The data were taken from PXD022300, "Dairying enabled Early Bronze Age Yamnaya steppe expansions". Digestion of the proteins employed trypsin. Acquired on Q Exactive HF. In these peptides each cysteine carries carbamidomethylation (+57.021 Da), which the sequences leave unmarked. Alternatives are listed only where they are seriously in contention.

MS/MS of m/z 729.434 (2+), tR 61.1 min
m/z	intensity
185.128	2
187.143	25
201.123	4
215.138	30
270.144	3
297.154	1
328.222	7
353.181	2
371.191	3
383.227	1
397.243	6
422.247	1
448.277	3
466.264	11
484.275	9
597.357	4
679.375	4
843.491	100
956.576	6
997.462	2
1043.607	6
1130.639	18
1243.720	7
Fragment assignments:
  187.143 a2+
  201.123 internal LS
  215.138 b2+
  297.154 internal PGAA
  328.222 b3+
  397.243 b4-H2O+
  422.247 y9++
  448.277 y4+
  484.275 b5-H2O+
  597.357 b6-H2O+
  843.491 y9+
  956.576 y10+
  1043.607 y11+
  1130.639 y12+
  1243.720 y13+
Rank 1: TLLSSIPGAAVTSIK 90%
Modified residues: none
Backbone bonds with an ion: 6 of 14
Neutral mass: 1456.853 Da